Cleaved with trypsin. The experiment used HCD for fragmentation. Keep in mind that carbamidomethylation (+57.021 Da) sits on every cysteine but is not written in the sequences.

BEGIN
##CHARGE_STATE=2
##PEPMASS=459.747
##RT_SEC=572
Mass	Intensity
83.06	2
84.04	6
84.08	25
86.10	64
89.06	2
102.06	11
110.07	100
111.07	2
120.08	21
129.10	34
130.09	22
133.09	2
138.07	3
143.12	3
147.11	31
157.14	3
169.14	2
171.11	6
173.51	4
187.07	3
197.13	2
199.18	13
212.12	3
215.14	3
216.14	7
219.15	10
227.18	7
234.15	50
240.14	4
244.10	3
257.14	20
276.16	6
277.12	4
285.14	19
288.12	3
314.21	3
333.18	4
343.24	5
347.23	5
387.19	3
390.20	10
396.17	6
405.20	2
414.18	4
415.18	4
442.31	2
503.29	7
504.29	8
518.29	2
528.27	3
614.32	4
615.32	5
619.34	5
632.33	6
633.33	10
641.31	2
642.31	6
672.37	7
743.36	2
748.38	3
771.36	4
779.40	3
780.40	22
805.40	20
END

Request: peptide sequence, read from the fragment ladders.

Since the precursor at m/z 459.747 has charge 2+, its neutral mass is 917.479 Da.

Reading the y ions from the C-terminus, with water plus a proton (19.018) as the start:
y1 147.11: +128.09 = K
y2 276.16: +129.05 = E
y3 405.20: +129.04 = E
y4 518.29: +113.09 = L/I
y5 619.34: +101.05 = T
y6 748.38: +129.04 = E
y7 805.40: +57.02 = G
From the last y ion up to MH+: 113.09 = L/I

The match is the peptide IGETLEEK. Its calculated mass is 917.471 Da. Note that the steps do not separate L from I.

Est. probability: 99%
Fragment annotation: immonium E-H2O = 84.04, immonium K-NH3 = 84.08, immonium L/I = 86.10, immonium E = 102.06, y1-H2O = 129.10, y1-NH3 = 130.09, a2 = 143.12, y1 = 147.11, b2 = 171.11, y2 = 276.16, int(GET) = 288.12, y3-H2O = 387.19, y3 = 405.20, y4 = 518.29, y5 = 619.34, y6 = 748.38, y7 = 805.40